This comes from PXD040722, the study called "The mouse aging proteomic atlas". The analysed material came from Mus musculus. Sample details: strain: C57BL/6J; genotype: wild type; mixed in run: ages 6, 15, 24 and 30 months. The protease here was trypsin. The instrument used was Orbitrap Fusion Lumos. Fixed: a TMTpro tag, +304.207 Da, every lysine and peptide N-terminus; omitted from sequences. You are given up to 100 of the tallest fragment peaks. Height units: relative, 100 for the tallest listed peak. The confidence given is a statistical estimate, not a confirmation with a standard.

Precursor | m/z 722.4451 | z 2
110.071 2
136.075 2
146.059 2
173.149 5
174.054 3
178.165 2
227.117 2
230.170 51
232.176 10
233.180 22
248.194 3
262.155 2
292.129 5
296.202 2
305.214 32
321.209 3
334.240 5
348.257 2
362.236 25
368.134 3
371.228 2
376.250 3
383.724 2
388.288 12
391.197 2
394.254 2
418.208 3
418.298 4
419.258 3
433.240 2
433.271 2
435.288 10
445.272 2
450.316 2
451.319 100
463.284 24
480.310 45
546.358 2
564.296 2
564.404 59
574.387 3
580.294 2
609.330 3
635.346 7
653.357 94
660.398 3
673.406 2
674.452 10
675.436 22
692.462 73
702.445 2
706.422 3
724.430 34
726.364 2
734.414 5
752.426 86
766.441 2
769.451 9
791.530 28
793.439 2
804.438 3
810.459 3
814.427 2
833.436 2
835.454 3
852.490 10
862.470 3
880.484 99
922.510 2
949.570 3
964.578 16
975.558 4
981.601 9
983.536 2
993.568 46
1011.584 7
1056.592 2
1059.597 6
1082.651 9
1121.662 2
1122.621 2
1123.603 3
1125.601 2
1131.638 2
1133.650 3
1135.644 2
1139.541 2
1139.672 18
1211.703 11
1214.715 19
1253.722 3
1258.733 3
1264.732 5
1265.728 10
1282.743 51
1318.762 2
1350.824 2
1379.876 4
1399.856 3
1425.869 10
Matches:
#1 GTW[+3.9949]VQLK	90%
Modifications: oxidation to kynurenine on W3 | Formula: C54[13C]14H112N12[15N]4O17 | Theoretical neutral mass: 1442.8742 Da | Matched intensity: 66% | Protein's organism: Mus musculus
Identified fragments: int. TW[+3.9949] 292.129, tag ion 305.214, a1 334.240, b1 362.236, int. TW[+3.9949]V 391.197, int. W[+3.9949]VQ 418.208, a2 435.288, b2-H2O 445.272, y1 451.319, b2 463.284, y2 564.404, b3-H2O 635.346, b3 653.357, y3-H2O 674.452, y3-NH3 675.436, y3 692.462, a4 724.430, b4-H2O 734.414, b4 752.426, y4 791.530, a5 852.490, b5-H2O 862.470, b5 880.484, y5-NH3 964.578, b6-H2O 975.558, y5 981.601, b6 993.568, y6 1082.651